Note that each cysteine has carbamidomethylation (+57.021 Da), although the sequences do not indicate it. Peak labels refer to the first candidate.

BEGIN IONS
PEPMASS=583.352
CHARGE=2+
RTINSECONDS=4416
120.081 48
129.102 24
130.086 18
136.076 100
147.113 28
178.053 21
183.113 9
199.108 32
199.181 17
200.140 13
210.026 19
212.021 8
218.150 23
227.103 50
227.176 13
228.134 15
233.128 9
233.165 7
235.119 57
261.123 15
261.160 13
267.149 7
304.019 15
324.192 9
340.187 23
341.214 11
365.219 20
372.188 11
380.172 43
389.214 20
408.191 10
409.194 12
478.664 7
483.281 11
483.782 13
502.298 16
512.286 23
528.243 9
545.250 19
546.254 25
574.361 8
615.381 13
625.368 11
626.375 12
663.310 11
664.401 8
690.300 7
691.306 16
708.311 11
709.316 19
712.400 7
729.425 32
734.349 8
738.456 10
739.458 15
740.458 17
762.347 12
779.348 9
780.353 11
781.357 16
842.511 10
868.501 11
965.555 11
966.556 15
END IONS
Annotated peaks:
  147.113 y1+ +K
  389.214 y3+ +NQ
  502.298 y4+ +I
  615.381 y5+ +L
  729.425 y6+ +N
  365.219 y6++
  842.511 y7+ +I
  324.192 b3+ +[Gln->pyro-Glu]-QVI
  664.401 b6+ +INL
  129.102 y1-H2O+
  130.086 y1-NH3+
  372.188 y3-NH3+
  712.400 y6-NH3+
  183.113 a2+
Interpretation: [Gln->pyro-Glu]-QVIINLINQK
Probability correct: 99%
Other possibilities: none
Modifications: cyclisation to pyroglutamate on the N-terminus | Molecular formula: C53H92N14O15 | Source protein: Phosphatidylinositol-3-phosphatase SAC1 (SACM1L, Q9NTJ5) | Position in protein: 302-311 | Organism: Homo sapiens | Measured neutral mass: 1164.689 Da

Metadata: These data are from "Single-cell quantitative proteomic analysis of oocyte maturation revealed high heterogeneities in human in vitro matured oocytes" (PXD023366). Sample organism: Homo sapiens. Sample details: material: oocyte (single cell); time: metaphase II; treatment: in vitro maturation. Proteins were digested with trypsin. Recorded with HCD fragmentation (instrument: Q Exactive HF).